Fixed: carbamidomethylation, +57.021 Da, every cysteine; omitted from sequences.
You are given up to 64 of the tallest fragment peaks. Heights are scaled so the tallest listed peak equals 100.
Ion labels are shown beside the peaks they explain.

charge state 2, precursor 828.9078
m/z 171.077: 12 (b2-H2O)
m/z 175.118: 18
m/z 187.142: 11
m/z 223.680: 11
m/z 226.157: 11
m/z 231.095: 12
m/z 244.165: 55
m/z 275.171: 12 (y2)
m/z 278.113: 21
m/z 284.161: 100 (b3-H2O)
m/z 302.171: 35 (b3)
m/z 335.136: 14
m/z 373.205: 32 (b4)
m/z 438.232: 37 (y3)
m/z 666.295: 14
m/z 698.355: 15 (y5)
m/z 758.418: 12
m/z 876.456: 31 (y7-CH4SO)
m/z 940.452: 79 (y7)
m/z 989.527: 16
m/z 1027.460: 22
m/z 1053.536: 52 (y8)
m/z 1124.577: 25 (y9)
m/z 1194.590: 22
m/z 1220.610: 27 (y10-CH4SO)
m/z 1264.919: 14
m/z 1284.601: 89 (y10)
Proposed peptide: STLACALNQM[+15.9949]LYQK [0.99]
PTMs: oxidation on M10 | Theoretical neutral mass: 1655.8011 Da | Precursor error: -0.0 ppm | Explained intensity: 68% | Cleavages seen: 8 of 13 | Measured neutral mass: 1655.801 Da

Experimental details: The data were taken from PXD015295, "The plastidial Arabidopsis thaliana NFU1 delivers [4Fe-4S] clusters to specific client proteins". The sample derives from Arabidopsis thaliana. The study examines which chloroplast iron-sulfur proteins receive [4Fe-4S] clusters from the Arabidopsis transfer protein NFU1. Sample conditions: material: seedlings; time: 14 days; extract: anti-GFP co-immunoprecipitate. Digest: trypsin. Instrument | Q Exactive. Where isotope peaks gave a fragment's charge, it was converted to its singly charged m/z.